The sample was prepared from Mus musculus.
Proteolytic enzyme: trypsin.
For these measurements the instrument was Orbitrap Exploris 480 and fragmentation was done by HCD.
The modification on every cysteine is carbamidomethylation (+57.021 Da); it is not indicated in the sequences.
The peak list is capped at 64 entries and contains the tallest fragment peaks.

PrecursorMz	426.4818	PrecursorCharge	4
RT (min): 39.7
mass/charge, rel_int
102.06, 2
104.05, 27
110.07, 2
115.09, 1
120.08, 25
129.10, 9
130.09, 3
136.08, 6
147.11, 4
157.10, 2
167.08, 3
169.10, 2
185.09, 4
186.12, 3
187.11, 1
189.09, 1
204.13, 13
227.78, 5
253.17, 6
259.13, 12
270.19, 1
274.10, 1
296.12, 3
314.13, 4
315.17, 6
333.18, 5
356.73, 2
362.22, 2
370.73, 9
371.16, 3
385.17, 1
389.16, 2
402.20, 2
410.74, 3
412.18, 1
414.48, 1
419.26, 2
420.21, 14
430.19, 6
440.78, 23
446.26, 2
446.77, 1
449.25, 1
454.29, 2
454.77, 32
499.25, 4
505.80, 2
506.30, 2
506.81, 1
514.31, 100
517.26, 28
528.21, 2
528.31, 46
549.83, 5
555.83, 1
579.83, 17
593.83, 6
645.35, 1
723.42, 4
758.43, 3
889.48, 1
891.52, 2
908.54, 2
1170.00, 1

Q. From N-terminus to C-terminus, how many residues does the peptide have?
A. Residues: 15.

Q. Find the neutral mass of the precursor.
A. 1701.898 Da; that is (m/z − 1.00728) times 4.

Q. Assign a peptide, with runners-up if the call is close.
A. LRISNRPAFMPSEGK [99%]

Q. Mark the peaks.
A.
b9 2+ 528.31
b8 2+ 454.77
y5 517.26
Imm-M 104.05
Imm-F 120.08
y4 420.21
y2 204.13
y5 2+ 259.13
y1-H2O 129.10
b6 2+ 370.73
y3-H2O 315.17
b2-NH3 253.17
b10 2+ 593.83
y3 333.18
y1 147.11
b6-NH3 723.42
internal PSE 314.13
y5-H2O 499.25
internal PS 185.09
y2-H2O 186.12
y1-NH3 130.09
internal PSE-H2O 296.12
internal PS-H2O 167.08
internal PSEG 371.16
b7-NH3 2+ 410.74
y4-H2O 402.20
b6-NH3 2+ 362.22
b8-NH3 891.52
internal PS-CO 157.10
b8-NH3 2+ 446.26
internal PA 169.10
b7 2+ 419.26
Imm-E 102.06
b8 908.54
b2 270.19
internal SEG 274.10
y2-NH3 187.11

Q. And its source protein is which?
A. Alpha-actinin-2 (Actn2, Q9JI91), residues 352 to 366.

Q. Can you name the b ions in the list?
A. b2, b6, b7, b8, b9 and b10.

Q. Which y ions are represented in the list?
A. y1, y2, y3, y4 and y5.

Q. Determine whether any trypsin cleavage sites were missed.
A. 1 missed, following R2.